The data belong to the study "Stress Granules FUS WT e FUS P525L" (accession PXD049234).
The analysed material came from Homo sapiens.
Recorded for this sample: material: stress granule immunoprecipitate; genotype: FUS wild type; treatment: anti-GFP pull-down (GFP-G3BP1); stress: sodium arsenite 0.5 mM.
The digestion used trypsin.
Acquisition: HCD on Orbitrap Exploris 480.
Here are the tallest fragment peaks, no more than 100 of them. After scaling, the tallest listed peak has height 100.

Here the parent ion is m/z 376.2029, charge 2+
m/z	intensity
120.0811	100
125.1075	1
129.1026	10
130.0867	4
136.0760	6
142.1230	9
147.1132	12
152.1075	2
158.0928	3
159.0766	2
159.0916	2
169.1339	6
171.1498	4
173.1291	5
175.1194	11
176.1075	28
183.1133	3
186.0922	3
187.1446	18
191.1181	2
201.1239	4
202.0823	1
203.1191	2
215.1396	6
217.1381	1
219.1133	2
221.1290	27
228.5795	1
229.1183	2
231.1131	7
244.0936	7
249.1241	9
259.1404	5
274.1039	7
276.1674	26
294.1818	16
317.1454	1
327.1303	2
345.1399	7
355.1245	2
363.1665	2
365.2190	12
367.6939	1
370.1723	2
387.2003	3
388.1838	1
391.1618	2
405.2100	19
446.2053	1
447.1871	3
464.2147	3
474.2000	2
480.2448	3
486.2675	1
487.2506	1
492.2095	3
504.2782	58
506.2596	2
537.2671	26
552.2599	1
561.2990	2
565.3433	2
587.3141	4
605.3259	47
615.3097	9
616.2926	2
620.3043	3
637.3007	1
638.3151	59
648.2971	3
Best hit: ITGDAFK, 99%
Elemental formula: C34H54N8O11; Monoisotopic mass: 750.3912 Da; Mass error: +0.1 ppm; Share of listed intensity explained: 46%; Bond coverage: 6 of 6; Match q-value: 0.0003; From protein: Far upstream element-binding protein 3 (FUBP3, Q96I24); Location: 214-220; Precursor neutral mass: 750.391 Da; Residues whose order the peaks leave open: none
Matched peaks: 120.0811 imm F, 129.1026 y1-H2O, 130.0867 y1-NH3, 147.1132 y1, 159.0766 TG internal, 187.1446 a2, 191.1181 AF-CO internal, 215.1396 b2, 219.1133 AF internal, 244.0936 GDA internal, 274.1039 TGD internal, 294.1818 y2, 345.1399 TGDA internal, 365.2190 y3, 367.6939 precursor-NH3^2+, 391.1618 GDAF internal, 480.2448 y4, 537.2671 y5, 620.3043 y6-H2O, 638.3151 y6